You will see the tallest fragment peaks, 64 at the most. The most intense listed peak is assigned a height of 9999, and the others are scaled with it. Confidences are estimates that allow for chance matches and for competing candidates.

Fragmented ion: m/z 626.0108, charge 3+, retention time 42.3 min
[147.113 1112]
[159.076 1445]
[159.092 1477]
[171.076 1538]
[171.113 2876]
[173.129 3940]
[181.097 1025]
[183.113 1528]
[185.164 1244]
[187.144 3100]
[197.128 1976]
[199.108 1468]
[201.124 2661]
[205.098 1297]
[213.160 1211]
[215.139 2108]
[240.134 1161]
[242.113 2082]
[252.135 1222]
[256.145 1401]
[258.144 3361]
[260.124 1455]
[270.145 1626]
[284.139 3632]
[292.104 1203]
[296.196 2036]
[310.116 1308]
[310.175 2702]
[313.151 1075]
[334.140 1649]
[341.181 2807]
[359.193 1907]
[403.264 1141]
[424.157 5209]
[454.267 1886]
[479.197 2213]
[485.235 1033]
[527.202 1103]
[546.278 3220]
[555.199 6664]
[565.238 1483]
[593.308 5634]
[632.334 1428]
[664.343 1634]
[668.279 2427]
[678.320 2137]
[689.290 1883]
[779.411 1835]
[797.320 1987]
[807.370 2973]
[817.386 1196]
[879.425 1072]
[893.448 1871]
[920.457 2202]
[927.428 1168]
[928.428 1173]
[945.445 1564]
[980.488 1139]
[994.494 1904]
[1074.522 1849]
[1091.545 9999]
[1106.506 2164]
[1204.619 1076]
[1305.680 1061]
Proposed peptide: VTSAVITIPTNFNDKQK
Estimated confidence: confident, 99%
Other contenders: none in contention
Monoisotopic mass: 1875.0102 Da
Precursor error: +0.2 ppm
Share of listed intensity explained: 37%
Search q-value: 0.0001
Protein match: Ribosome-associated complex subunit SSZ1 (MMYC01_204922, A0A175W4I8)
Neutral mass: 1875.011 Da
Order not shown by the fragments: V1-T2, S3-A4, V5-I6, N13-D14, K15-Q16
Fragment annotation:
- 147.113: y1
- 173.129: a2
- 183.113: b2-H2O
- 201.124: b2
- 242.113: int TSA-H2O
- 258.144: y2-NH3
- 260.124: int TSA
- 270.145: b3-H2O
- 313.151: int PTN
- 341.181: b4-H2O
- 359.193: b4
- 403.264: y3
- 546.278: y9^2
- 632.334: y5
- 689.290: int PTNFND
- 779.411: y6
- 893.448: y7
- 994.494: y8
- 1074.522: y9-NH3
- 1091.545: y9
- 1204.619: y10
- 1305.680: y11

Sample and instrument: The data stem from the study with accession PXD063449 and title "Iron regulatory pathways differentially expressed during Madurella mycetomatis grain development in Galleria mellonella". The sample was sourced from Madurella mycetomatis. Protease for the digest: trypsin. Mass spectrometer: Q Exactive. Fragmentation method: HCD.